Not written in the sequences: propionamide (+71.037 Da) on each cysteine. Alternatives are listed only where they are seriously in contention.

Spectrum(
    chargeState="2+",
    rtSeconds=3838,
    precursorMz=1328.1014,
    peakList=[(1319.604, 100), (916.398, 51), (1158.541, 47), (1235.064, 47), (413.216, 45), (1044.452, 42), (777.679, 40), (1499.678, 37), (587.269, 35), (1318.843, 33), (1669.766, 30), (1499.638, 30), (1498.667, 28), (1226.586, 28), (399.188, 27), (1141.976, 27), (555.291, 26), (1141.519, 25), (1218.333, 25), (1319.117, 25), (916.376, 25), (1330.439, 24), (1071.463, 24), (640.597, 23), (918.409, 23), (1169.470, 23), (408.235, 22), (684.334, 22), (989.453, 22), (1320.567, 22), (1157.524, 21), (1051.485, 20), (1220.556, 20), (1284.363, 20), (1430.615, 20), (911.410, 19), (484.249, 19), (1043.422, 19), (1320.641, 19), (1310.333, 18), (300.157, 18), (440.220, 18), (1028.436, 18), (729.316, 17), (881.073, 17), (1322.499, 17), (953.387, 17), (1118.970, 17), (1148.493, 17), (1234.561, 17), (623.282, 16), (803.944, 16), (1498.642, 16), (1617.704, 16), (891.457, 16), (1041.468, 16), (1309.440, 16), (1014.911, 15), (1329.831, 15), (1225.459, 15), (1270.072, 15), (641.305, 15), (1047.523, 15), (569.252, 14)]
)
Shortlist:
- STPTAEAEEAGIGDTPSLEDEAAGHVT (prob. 90%)
Modifications: none | Chemical formula: C109H171N29O48 | Cleavages seen: 9 of 26 | Source protein: Isoform Tau-B of Microtubule-associated protein tau (MAPT, P10636-4) | Location: 68-94 | Precursor neutral mass: 2654.188 Da | Peptide ends: one end was not made by the enzyme | Stretches of unproven order: S1-E6, A7-E9, A10-G11, G13-T15, P16-D20, G24-T27
Peak identities: y(4) at 413.22; y(5) at 484.25; y(6) at 555.29; y(7) at 684.33; y(15) at 1498.67; b(6) at 587.27; b(9) at 916.40; b(11) at 1044.45; b(12) at 1157.52; b(15) at 1430.62; b(5)-18 at 440.22; b(6)-18 at 569.25; precursor-18^2+ at 1319.12; precursor-17^2+ at 1319.60; internal-TPT at 300.16; internal-PTAE at 399.19; y(15) isotope at 1499.68

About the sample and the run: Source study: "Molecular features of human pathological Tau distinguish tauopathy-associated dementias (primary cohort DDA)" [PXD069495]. Derived from Homo sapiens. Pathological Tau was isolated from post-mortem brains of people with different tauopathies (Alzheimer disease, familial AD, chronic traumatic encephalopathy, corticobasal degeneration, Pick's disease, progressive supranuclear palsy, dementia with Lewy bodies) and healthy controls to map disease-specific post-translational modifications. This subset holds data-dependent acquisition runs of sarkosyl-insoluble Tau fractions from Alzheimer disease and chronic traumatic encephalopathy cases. Conditions of this sample: material: cerebral cortex; clinical group: Alzheimer disease; extract: sarkosyl-insoluble fraction. Digestion enzyme: trypsin. Which instrument? timsTOF Pro.